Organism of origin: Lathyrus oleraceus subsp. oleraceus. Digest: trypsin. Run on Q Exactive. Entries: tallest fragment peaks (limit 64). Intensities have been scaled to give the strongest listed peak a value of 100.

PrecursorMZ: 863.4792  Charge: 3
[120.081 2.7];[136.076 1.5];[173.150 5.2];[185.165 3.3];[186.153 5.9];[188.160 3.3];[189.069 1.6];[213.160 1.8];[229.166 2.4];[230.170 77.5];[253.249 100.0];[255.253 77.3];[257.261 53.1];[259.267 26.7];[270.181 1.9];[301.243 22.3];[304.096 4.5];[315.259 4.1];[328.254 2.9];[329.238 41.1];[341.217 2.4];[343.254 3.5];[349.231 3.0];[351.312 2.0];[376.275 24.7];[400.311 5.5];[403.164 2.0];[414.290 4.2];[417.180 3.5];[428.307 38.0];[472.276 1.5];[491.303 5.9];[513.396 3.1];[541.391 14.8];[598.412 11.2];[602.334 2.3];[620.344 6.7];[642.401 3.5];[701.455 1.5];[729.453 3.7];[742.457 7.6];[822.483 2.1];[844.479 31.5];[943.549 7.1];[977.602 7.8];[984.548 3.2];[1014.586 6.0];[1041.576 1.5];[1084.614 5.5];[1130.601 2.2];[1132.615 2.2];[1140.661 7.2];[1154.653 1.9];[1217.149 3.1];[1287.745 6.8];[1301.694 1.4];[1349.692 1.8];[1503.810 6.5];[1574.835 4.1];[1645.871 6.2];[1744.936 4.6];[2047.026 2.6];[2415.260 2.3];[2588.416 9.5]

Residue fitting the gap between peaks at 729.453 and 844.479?
The observed gap, 115.026, agrees with the residue mass of aspartate (D), 115.027.

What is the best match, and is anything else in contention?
{"(+229.16)-VVIGMDVAASEFYK(+229.16)EDK(+229.16)": "99%"}

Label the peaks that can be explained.
120.081	imm. F
136.076	imm. Y
230.170	tag ion
270.181	internal VIG
301.243	a1
304.096	internal GMD
329.238	b1
376.275	y1
400.311	a2
403.164	internal GMDV
417.180	internal IGMD
428.307	b2
491.303	y2
513.396	a3
541.391	b3
598.412	b4
602.334	y3-H2O
620.344	y3
701.455	a5
729.453	b5
844.479	b6
943.549	b7
977.602	y4
1014.586	b8
1130.601	y16 2+
1140.661	y5
1154.653	b10-H2O
1287.745	y6
1301.694	b11
1503.810	y8
1574.835	y9
1645.871	y10
1744.936	y11
2588.416	precursor

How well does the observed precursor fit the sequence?
The m/z calculates to 863.4798, so the error is -0.7 ppm.

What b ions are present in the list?
b1, b2, b3, b4, b5, b6, b7, b8 and b11.

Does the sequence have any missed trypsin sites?
The sequence shows 1: after K14.

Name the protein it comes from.
phosphopyruvate hydratase (KIW84_031434, A0A9D4XT24, Pisum sativum), residues 245 to 261.